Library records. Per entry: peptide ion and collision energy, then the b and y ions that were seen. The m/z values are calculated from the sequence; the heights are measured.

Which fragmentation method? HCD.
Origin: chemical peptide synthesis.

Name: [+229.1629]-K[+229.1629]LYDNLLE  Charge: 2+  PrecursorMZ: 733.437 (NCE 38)
148.060: 30 y1
261.145: 50 y2
489.805: 719 b4++
546.826: 999 b5++
587.428: 50 b1
603.368: 420 b6++
659.910: 100 b7++
700.512: 20 b2
978.602: 50 b4
1092.645: 80 b5
1205.729: 20 b6

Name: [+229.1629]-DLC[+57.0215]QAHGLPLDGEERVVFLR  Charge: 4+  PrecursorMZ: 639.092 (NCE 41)
175.119: 939 y1
288.203: 90 y2
345.197: 430 b1
395.258: 160 y6++
435.271: 170 y3
458.281: 589 b2
459.780: 450 y7++
477.737: 420 b6++
506.248: 669 b7++
524.301: 20 y8++
534.340: 180 y4
552.812: 999 y9++
562.790: 180 b8++
579.653: 30 y15+++
610.325: 70 y10++
618.312: 599 b3
666.867: 50 y11++
667.858: 50 b10++
715.394: 549 y12++
746.370: 739 b4
771.936: 80 y13++
800.446: 260 y14++
817.408: 749 b5
818.404: 500 b13++
868.976: 50 y15++
904.494: 40 y16++
954.466: 20 b6
968.524: 30 y17++
1011.488: 30 b7
1104.616: 20 y9
1124.572: 20 b8

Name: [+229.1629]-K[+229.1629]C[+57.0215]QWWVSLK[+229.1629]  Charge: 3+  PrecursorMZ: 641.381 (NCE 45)
294.218: 130 b1++
374.233: 260 b2++
376.276: 999 y1
438.262: 879 b3++
489.360: 340 y2
531.302: 450 b4++
576.392: 929 y3
587.428: 250 b1
624.342: 210 b5++
673.876: 50 b6++
675.460: 460 y4
717.392: 80 b7++
747.459: 120 b2
861.540: 200 y5
875.517: 320 b3
1061.597: 160 b4
1247.676: 40 b5

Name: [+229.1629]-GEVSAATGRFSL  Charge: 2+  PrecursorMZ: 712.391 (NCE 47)
132.102: 120 y1
219.134: 230 y2
287.192: 370 b1
366.202: 40 y3
416.234: 999 b2
515.303: 400 b3
522.303: 30 y4
529.793: 90 b9++
579.325: 60 y5
602.335: 649 b4
603.327: 100 b10++
646.843: 10 b11++
673.372: 609 b5
680.373: 40 y6
744.409: 360 b6
751.410: 40 y7
822.447: 40 y8
845.457: 70 b7
902.478: 60 b8
909.479: 60 y9
1008.547: 70 y10
1137.590: 20 y11